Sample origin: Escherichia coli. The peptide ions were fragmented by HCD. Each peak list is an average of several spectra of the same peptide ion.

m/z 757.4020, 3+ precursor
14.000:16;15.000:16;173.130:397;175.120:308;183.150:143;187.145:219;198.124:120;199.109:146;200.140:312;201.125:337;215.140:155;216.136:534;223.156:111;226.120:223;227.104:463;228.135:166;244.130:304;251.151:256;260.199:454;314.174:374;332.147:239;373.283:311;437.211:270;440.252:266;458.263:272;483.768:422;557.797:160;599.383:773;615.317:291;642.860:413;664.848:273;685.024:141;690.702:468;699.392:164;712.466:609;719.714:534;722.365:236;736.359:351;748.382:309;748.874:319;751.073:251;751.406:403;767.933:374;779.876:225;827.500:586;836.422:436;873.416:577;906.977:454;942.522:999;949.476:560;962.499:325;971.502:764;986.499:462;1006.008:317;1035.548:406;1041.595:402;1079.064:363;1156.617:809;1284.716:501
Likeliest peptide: LSKEYDHIKDVN[+0.9840]DLPELLK [confident, 99%]
Mods: deamidation on N12; Protein: Inorganic pyrophosphatase (ppa, P0A7A9); Location: 114-132; Protein's organism: Escherichia coli; Order taken from the database: Y5-D6, P15-E16, L18-K19
Annotation: {"260.20": "y2 +LK", "373.28": "y3 +L", "187.15": "y3 2+", "599.38": "y5 +PE", "712.47": "y6 +L", "827.50": "y7 +D", "942.52": "y8 +N[+0.9840]", "1041.60": "y9 +V", "1156.62": "y10 +D", "1284.72": "y11 +K", "642.86": "y11 2+", "767.93": "y13 2+ +HI", "906.98": "y15 2+ +YD", "971.50": "y16 2+ +E", "1035.55": "y17 2+ +K", "690.70": "y17 3+", "1079.06": "y18 2+ +S", "719.71": "y18 3+", "201.13": "b2 +LS", "458.26": "b4 +KE", "736.36": "b6 +YD", "873.42": "b7 +H", "437.21": "b7 2+", "986.50": "b8 +I", "557.80": "b9 2+ +K", "615.32": "b10 2+ +D", "664.85": "b11 2+ +V", "722.37": "b12 2+ +N[+0.9840]", "779.88": "b13 2+ +D", "836.42": "b14 2+ +L", "949.48": "b16 2+ +PE", "1006.01": "b17 2+ +L", "962.50": "y16-H2O 2+", "440.25": "b4-H2O", "173.13": "a2", "751.41": "p-H2O 3+", "198.12": "int. SK-H2O", "199.11": "int. PE-CO", "216.14": "int. SK", "223.16": "int. HI-CO", "227.10": "int. PE", "244.13": "int. KD", "251.15": "int. HI"}